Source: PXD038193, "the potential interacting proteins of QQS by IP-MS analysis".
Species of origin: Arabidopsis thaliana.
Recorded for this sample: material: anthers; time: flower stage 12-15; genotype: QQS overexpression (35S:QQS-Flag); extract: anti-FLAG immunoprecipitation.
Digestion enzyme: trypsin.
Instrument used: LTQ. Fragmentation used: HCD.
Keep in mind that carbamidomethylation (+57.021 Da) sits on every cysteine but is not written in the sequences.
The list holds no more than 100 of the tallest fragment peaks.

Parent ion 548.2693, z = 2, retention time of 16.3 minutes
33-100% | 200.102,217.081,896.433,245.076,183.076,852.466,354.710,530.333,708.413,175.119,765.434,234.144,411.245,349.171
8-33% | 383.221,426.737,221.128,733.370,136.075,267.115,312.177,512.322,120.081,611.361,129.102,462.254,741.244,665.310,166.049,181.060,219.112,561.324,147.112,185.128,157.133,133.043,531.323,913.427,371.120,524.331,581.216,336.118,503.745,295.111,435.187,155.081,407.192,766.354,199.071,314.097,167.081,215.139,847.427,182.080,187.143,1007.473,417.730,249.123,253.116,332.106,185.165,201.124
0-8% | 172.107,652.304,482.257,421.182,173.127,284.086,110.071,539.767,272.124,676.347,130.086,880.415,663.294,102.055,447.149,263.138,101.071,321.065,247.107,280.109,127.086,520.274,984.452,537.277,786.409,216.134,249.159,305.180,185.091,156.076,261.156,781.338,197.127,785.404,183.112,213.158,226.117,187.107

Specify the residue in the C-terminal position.
Lysine (K).

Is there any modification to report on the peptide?
None.

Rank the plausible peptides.
AQYGDVIDSK
Reliability: 99%

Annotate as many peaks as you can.
| m/z | ion |
|---|---|
| 101.07 | imm(Q) |
| 129.10 | y1-H2O |
| 130.09 | y1-NH3 |
| 136.08 | imm(Y) |
| 147.11 | y1 |
| 172.11 | a2 |
| 183.08 | b2-NH3 |
| 200.10 | b2 |
| 216.13 | y2-H2O |
| 234.14 | y2 |
| 272.12 | int. GDV |
| 336.12 | int. YGD |
| 349.17 | y3 |
| 435.19 | int. YGDV |
| 462.25 | y4 |
| 503.75 | y9-H2O++ |
| 561.32 | y5 |
| 676.35 | y6 |
| 733.37 | y7 |
| 896.43 | y8 |
| 1007.47 | y9-NH3 |

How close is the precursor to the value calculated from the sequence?
Against the calculated m/z of 548.2695, the error is -0.3 ppm.

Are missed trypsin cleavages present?
Zero missed sites.

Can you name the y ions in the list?
y1, y2, y3, y4, y5, y6, y7 and y8.